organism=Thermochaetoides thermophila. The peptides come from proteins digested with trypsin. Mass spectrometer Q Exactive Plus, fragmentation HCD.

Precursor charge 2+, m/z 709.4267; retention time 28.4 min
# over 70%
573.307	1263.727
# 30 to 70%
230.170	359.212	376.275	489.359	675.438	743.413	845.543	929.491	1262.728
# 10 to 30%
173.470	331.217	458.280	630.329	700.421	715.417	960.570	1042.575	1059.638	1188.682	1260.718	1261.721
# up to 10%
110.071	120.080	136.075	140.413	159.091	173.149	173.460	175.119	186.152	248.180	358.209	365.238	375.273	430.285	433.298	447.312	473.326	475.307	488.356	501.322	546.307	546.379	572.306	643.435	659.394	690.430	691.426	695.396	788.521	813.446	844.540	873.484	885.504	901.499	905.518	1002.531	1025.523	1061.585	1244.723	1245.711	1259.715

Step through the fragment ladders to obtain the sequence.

Precursor m/z 709.4267, charge 2+, neutral mass 1416.839 Da.

y ladder (C-terminus first), start = water + proton (19.018):
y1 376.275: +357.257 = K(+229.16)
y2 489.359: +113.084 = L/I
y3 675.438: +186.079 = W
y4 788.521: +113.083 = L/I
y5 845.543: +57.022 = G
y6 960.570: +115.027 = D
y7 1059.638: +99.068 = V
Going from the last y ion to the whole peptide (MH+): 358.21 = E with the terminal +229.16

Start at 1.007 (a proton) and follow the b series from the N-terminus:
b1 359.212: +358.205 = E with the terminal +229.16
b2 458.280: +99.068 = V
b3 573.307: +115.027 = D
b4 630.329: +57.022 = G
b5 743.413: +113.084 = L/I
b6 929.491: +186.078 = W
b7 1042.575: +113.084 = L/I
Going from the last b ion to the whole peptide (MH+ minus water): 357.26 = K(+229.16)

The sequence assigned to this spectrum is [+229.1629]-EVDGLWLK[+229.1629], and its computed mass is 1416.838 Da. The ladders do not distinguish L from I.

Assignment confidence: 0.99
Fragment matches:
imm(W): 159.091
cleaved tag: 230.170
a1: 331.217
b1: 359.212
y1: 376.275
a2: 430.285
b2: 458.280
y2: 489.359
b3: 573.307
b4: 630.329
y3: 675.438
parent-H2O++: 700.421
a5: 715.417
b5: 743.413
y4: 788.521
y5: 845.543
a6: 901.499
b6: 929.491
y6: 960.570
b7: 1042.575
y7: 1059.638